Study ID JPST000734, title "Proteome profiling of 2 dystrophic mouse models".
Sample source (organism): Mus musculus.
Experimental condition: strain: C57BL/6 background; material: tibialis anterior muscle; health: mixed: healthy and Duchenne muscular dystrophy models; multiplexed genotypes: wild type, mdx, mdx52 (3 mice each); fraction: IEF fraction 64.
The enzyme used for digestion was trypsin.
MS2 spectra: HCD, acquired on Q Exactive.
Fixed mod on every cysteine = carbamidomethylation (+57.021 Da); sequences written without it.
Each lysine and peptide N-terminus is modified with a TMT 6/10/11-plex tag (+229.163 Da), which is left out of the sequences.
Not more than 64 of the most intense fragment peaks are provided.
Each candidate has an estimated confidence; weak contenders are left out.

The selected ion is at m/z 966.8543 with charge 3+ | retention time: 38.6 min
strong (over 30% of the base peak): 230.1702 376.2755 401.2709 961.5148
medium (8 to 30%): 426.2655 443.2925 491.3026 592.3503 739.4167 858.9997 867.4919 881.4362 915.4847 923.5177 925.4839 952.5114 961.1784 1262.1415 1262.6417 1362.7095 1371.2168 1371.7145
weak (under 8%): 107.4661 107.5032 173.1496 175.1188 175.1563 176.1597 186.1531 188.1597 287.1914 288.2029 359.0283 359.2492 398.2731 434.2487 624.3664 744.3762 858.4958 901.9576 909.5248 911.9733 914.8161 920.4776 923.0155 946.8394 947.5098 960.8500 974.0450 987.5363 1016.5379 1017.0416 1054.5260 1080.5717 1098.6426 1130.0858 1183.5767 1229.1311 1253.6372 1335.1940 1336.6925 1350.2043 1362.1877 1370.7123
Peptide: GRPTPEITW[+3.9949]SKEEGEFTDK
ID confidence: 0.85
Not ruled out: something else, probability 0.15
Modified residues: oxidation to kynurenine on W9 | Elemental formula: C120[13C]12H207N28[15N]3O41 | Matched intensity: 62% | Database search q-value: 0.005 | From protein: Titin (Ttn, A2ASS6) | Location: 25839-25857 | Taxon: Mus musculus | Neutral mass: 2897.541 Da | Order not fixed by the main ion series: P3-E6, I7-K11, G14-E15
Matched peaks: y1 (376.28), y2 (491.30), y3 (592.35), y4 (739.42), y6 (925.48), y7 (1054.53), y8 (1183.58), y13²⁺ (1016.54), b1 (287.19), b2 (443.29), b6 (867.49), b6²⁺ (434.25), b11²⁺ (858.50), b12²⁺ (923.02), b13²⁺ (987.54), b15²⁺ (1080.57), b18²⁺ (1262.14), y1-NH3 (359.25), b2-NH3 (426.27), b4-NH3 (624.37), b18-NH3²⁺ (1253.64), prec-H2O³⁺ (960.85), prec-NH3³⁺ (961.18), cleaved tag (230.17), b11²⁺ 13C (859.00), prec-NH3³⁺ 13C (961.51), y13²⁺ 13C (1017.04), b18²⁺ 13C (1262.64)